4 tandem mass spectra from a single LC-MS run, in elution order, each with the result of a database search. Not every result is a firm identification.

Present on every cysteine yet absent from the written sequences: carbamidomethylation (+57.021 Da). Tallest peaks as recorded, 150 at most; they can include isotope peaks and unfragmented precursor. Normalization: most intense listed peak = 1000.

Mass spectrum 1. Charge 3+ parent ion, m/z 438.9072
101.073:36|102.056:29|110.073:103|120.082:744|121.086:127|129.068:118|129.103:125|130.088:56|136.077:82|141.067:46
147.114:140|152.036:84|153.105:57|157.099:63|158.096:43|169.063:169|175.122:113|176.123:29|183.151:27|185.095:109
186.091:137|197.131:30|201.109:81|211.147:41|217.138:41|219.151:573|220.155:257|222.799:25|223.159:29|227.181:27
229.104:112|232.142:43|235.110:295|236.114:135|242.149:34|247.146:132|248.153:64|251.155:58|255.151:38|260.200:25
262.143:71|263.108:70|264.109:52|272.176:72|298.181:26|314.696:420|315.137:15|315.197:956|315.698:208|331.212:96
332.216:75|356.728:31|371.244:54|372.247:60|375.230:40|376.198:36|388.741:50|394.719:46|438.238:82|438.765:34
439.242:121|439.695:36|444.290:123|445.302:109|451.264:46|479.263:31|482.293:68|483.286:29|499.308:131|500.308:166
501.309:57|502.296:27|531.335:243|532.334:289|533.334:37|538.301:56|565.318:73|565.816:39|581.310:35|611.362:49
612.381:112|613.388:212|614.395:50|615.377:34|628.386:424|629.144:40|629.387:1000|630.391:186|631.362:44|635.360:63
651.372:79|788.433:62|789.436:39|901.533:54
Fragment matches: 147.114 [y1 +K]; 262.143 [y2 +D]; 375.230 [y3 +L]; 538.301 [y4 +Y]; 651.372 [y5 +I]; 788.433 [y6 +H]; 394.719 [y6++]; 901.533 [y7 +I]; 451.264 [y7++]; 565.318 [y9++ +PM]; 186.091 [b2 +GQ]; 129.103 [y1-H2O]; 130.088 [y1-NH3]; 169.063 [b2-NH3]; 158.096 [a2]; 255.151 [a3]; 101.073 [Q immonium]; 110.073 [H immonium]; 136.077 [Y immonium]; 565.816 [y9++ isotope]; 789.436 [y6 isotope]
Shortlist:
#1 GQPMIHIYLDK 0.90
Formula: C60H95N15O16S | Theoretical neutral mass: 1313.6802 Da | Bonds covered: 8 of 10 | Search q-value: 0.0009 | Measured neutral mass: 1313.700 Da | Cleavage: one end was not made by the enzyme

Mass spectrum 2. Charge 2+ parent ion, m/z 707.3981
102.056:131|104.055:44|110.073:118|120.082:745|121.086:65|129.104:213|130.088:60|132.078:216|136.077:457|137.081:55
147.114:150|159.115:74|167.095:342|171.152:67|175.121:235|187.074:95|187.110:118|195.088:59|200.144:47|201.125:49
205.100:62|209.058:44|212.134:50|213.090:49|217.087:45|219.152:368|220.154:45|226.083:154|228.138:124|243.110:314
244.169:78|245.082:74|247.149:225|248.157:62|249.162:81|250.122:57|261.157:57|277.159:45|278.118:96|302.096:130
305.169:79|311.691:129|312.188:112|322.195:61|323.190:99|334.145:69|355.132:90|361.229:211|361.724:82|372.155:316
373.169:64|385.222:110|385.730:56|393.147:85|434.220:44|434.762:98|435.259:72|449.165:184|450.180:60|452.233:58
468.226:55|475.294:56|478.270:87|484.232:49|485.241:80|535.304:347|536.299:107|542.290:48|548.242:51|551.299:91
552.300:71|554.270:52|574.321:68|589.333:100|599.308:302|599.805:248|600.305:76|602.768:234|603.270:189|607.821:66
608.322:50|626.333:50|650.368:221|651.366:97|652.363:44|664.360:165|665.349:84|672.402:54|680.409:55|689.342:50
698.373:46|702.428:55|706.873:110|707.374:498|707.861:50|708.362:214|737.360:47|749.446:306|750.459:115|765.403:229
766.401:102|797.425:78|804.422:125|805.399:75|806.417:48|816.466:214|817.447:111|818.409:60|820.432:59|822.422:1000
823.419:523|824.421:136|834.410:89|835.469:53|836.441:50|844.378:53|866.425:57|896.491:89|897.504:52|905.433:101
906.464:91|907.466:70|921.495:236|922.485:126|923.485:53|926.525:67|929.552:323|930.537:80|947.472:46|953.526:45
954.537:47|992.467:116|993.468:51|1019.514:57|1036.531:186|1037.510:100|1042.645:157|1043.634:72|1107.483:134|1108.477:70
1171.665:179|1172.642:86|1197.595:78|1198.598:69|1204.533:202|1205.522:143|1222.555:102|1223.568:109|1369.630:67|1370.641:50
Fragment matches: 175.121 [y1 +R]; 929.552 [y8]; 1042.645 [y9 +L]; 1171.665 [y10 +E]; 650.368 [y11++ +Q]; 243.110 [b2 +NQ]; 372.155 [b3 +E]; 485.241 [b4 +L]; 797.425 [b7 +AQL]; 226.083 [b2-NH3]; 355.132 [b3-NH3]; 102.056 [E immonium]
Shortlist:
#1 NQELAQLELISR 0.80
Measured neutral mass: 1412.782 Da

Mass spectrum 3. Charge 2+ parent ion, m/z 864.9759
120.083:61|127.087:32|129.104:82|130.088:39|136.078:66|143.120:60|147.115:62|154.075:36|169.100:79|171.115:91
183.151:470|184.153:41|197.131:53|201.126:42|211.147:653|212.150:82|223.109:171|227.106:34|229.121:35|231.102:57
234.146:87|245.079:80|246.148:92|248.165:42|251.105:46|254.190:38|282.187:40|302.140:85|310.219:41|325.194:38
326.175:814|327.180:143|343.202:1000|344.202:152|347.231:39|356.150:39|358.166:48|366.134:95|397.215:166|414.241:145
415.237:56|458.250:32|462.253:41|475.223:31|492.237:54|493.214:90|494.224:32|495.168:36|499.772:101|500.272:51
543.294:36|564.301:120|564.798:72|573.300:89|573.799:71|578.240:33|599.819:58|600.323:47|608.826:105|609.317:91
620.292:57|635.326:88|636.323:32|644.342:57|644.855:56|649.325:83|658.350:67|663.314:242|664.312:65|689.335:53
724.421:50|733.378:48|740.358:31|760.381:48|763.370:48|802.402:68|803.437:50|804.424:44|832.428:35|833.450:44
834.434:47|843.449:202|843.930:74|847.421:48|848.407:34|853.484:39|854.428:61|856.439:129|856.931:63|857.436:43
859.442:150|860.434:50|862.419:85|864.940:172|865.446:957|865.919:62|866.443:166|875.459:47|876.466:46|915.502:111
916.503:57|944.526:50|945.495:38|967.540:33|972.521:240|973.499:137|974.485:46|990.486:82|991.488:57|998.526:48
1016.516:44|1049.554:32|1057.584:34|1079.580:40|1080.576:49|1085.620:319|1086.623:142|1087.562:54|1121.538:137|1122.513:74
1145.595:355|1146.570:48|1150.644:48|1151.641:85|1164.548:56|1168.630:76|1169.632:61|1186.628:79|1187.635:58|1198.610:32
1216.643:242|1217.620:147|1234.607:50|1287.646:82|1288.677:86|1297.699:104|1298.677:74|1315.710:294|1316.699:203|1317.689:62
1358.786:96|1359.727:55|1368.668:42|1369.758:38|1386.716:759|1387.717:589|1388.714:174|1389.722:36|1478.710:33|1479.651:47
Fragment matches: 246.148 [y2 +LN]; 343.202 [y3 +P]; 414.241 [y4 +A]; 543.294 [y5 +E]; 644.342 [y6 +T]; 171.115 [b2 +VA]; 397.215 [b4 +PE]; 663.314 [b6 +EH]; 760.381 [b7 +P]; 859.442 [b8 +V]; 972.521 [b9 +L]; 1085.620 [b10 +L]; 1186.628 [b11 +T]; 1315.710 [b12 +E]; 658.350 [b12++]; 1386.716 [b13 +A]; 229.121 [y2-NH3]; 326.175 [y3-NH3]; 853.484 [y8-NH3]; 1168.630 [b11-H2O]; 1297.699 [b12-H2O]; 733.378 [b14-H2O++]; 143.120 [a2]; 635.326 [a6]; 944.526 [a9]; 856.439 [parent-NH3++]; 169.100 [internal AP]; 183.151 [internal PL-CO]; 197.131 [internal PV]; 211.147 [internal PL]; 227.106 [internal PE]; 231.102 [internal TE]; 282.187 [internal APL]; 302.140 [internal TEA]; 310.219 [internal PVL]; 356.150 [internal PEE]; 689.335 [internal PEEHPV]; 184.153 [internal PL-CO isotope]; 212.150 [internal PL isotope]; 327.180 [y3-NH3 isotope]; 344.202 [y3 isotope]; 664.312 [b6 isotope]; 1086.623 [b10 isotope]; 1169.632 [b11-H2O isotope]; 1187.635 [b11 isotope]; 1387.717 [b13 isotope]; 1388.714 [b13 2nd isotope]; 1389.722 [b13 3rd isotope]
Shortlist:
#1 VAPEEHPVLLTEAPLN 0.99
Formula: C78H125N19O25 | Theoretical neutral mass: 1727.9094 Da | Bonds covered: 11 of 15 | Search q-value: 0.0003 | Measured neutral mass: 1727.937 Da | Cleavage: one end was not made by the enzyme

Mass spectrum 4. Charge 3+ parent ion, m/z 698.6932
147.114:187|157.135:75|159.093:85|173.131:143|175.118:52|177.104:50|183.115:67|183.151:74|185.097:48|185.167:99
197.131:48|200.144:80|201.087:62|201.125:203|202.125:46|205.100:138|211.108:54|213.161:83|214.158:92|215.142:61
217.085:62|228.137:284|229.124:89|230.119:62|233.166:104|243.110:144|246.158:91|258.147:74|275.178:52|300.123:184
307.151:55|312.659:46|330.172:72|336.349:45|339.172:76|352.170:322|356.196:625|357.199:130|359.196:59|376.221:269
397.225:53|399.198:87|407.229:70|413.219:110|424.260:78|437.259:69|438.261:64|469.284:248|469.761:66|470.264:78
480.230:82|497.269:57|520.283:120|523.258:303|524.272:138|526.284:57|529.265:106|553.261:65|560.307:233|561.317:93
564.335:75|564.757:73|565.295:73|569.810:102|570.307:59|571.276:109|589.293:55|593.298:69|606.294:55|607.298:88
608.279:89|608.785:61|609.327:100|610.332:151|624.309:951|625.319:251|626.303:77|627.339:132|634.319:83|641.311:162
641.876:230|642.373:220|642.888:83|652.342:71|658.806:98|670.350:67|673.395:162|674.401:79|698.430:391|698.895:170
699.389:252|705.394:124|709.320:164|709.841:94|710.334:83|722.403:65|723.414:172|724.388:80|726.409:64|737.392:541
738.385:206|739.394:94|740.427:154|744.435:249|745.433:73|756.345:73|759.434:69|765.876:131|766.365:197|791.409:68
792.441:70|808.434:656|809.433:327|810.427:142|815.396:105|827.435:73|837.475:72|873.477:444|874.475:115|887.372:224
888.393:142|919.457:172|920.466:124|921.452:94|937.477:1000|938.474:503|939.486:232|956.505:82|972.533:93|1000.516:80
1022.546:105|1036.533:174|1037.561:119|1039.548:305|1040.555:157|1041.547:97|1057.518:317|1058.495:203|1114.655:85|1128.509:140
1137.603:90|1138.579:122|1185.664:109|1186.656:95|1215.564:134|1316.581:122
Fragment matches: 175.118 [y1 +R]; 246.158 [y2 +A]; 641.311 [y5 +HEE]; 756.345 [y6 +D]; 887.372 [y7 +M]; 1128.509 [y10 +AGI]; 564.757 [y10++]; 1215.564 [y11 +S]; 608.279 [y11++]; 1316.581 [y12 +T]; 658.806 [y12++]; 709.320 [y13++ +T]; 765.876 [y14++ +L]; 815.396 [y15++ +V]; 205.100 [b2 +FG]; 352.170 [b3 +F]; 1037.561 [b10]; 177.104 [a2]; 608.785 [y11++ isotope]
Shortlist:
#1 FGFIVLTTSAGIMDHEEAR 0.90
Formula: C93H144N24O29S | Theoretical neutral mass: 2093.0252 Da | Bonds covered: 14 of 18 | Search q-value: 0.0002 | Measured neutral mass: 2093.058 Da | Cleavage: one end was not made by the enzyme

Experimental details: The analysed material came from Homo sapiens. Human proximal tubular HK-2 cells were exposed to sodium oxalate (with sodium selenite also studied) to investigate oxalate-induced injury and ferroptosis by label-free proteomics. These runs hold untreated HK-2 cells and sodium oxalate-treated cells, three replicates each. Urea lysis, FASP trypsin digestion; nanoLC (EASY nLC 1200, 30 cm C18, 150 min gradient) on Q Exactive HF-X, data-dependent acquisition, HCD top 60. Conditions of this sample: strain: HK-2; material: cells; treatment: sodium oxalate. The proteins underwent trypsin digestion. The fragments were produced by HCD.